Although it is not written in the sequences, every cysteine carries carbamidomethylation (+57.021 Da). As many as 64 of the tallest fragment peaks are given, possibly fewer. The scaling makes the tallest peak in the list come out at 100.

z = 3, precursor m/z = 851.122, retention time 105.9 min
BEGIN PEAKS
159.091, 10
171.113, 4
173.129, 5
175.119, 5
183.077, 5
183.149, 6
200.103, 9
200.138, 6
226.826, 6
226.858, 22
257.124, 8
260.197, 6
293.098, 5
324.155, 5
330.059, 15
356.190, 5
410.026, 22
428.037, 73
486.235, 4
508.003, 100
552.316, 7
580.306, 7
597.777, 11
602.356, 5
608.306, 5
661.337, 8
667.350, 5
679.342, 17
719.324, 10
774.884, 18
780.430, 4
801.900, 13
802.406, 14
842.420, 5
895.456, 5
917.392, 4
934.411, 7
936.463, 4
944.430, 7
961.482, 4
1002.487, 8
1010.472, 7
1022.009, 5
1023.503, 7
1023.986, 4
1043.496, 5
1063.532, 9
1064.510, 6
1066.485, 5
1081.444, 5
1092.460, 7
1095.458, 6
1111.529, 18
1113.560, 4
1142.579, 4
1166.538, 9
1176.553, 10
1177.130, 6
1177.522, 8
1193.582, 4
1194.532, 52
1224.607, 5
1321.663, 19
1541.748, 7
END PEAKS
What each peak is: 175.119 = y1, 552.316 = y4, 667.350 = y5, 780.430 = y6, 895.456 = y7, 1010.472 = y8, 1111.529 = y9, 1224.607 = y10, 1321.663 = y11, 661.337 = y11^2+, 1541.748 = y13, 200.103 = b2, 257.124 = b3, 356.190 = b4, 183.077 = b2-NH3, 580.306 = b6-NH3
Proposed sequence: AQGVQLTAKLGYPITDDLDIYTR - confident, 99%
Chemical formula: C114H183N29O37; Calculated mass: 2550.3330 Da; Intensity explained: 18%; Cleavages seen: 13 of 22; Protein: Outer membrane protein A (ompA, P0A911); Taxon: Escherichia coli; Order taken from the database: A1-Q2, Q5-L10, G11-Y12, I20-T22

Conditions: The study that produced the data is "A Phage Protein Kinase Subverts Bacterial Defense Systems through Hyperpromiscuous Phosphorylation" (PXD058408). The origin of the sample is Escherichia coli. The study asks how the T7 phage kinase (T7K, gene 0.7) counteracts bacterial defences, using phosphoproteomics of E. coli infected with wild-type T7 and kinase mutants, other phages, or carrying defence systems. The design includes uninfected controls, kinase knockout and catalytic-dead T7 mutants, time courses, and three biological replicates per infection state. Conditions of this sample: material: cells. The protein sample was treated with trypsin for digestion. How were the ions fragmented? By HCD.